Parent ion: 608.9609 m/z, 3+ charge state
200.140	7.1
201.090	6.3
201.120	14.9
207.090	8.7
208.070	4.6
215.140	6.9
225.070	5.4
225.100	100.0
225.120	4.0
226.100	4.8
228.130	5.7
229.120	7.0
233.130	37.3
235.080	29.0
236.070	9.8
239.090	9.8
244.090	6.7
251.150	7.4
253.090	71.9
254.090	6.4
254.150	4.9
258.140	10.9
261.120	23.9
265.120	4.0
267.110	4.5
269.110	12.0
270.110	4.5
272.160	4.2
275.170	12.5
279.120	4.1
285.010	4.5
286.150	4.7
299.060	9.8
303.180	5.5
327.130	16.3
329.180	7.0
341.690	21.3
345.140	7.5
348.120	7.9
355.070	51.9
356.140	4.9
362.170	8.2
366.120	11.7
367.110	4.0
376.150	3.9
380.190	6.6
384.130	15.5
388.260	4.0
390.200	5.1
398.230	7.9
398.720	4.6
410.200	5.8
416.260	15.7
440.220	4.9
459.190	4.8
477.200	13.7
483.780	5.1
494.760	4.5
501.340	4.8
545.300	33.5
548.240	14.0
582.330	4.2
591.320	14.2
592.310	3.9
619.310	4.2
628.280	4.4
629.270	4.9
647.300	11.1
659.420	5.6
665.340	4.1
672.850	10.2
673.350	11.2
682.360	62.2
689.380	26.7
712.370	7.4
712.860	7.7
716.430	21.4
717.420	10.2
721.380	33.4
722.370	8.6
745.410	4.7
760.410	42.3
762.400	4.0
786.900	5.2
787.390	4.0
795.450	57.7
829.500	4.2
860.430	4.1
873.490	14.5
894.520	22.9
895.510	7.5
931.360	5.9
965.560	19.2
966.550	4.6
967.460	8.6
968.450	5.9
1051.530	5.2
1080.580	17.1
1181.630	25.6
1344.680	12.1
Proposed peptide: N[+0.9840]HMPYTDAVLHEIQR
Confidence: very likely
Modifications: deamidation on N1
Error: -0.9 ppm
Intensity explained: 55%
Cleavages seen: 12 of 14
Peak assignments:
225.100,a2
253.090,b2
682.360,y5
795.450,y6
545.300,y4
721.380,y12^2+
235.080,b2-H2O
1181.630,y10
894.520,y7
341.690,y5^2+
965.560,y8
1080.580,y9
416.260,y3
384.130,b3
591.320,y10^2+
548.240,internal PYTDA
477.200,internal PYTD
1344.680,y11
366.120,b3-H2O
673.350,y11^2+ iso1
672.850,y11^2+
236.070,b2-NH3
362.170,internal PYT
398.230,y6^2+
712.860,y12-NH3^2+
712.370,y12-H2O^2+
251.150,internal LH
931.360,b8
303.180,y2
786.900,y13^2+
356.140,a3
286.150,y2-NH3
267.110,internal HE
665.340,y5-NH3
367.110,b3-NH3
265.120,internal YT

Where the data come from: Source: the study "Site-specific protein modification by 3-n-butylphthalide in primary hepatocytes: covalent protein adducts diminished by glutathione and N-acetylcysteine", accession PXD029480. Derived from Rattus norvegicus. Enzymatic digestion was performed using trypsin. Spectra from Q Exactive HF-X.